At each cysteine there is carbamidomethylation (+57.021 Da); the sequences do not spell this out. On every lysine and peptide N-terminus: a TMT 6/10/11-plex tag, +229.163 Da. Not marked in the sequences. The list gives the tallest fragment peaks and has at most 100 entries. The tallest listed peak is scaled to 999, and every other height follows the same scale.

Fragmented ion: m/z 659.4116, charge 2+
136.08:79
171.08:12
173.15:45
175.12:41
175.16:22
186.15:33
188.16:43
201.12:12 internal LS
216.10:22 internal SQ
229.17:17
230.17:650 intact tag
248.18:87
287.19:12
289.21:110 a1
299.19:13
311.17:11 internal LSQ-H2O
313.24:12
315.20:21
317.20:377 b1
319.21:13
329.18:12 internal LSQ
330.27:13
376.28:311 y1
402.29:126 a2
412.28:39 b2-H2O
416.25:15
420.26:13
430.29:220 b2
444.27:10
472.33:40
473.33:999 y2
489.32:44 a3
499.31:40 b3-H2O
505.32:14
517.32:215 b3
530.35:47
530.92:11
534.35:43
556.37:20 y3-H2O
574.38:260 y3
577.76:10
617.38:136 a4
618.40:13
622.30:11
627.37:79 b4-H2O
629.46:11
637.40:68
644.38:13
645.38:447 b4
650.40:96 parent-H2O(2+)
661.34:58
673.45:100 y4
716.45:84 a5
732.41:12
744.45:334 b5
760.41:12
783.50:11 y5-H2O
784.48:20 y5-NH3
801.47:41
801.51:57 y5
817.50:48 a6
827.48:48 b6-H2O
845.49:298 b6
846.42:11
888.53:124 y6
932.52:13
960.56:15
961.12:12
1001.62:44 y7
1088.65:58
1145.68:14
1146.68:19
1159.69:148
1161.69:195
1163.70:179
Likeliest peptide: SLSQVTPK - secure
Modified residues: only the fixed ones; Chemical formula: C53[13C]8H106N12[15N]2O17; Monoisotopic mass: 1316.8069 Da; Explained intensity: 78%; Source protein: Dynamin-like GTPase OPA1, mitochondrial (OPA1, O60313); Observed mass: 1316.809 Da; Peptide ends: one end was not made by the enzyme; Order not shown by the fragments: none

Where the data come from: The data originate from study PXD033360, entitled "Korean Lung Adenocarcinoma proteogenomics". The origin of the sample is Homo sapiens. Enzyme: trypsin. Note that the data were acquired on Q Exactive with HCD fragmentation.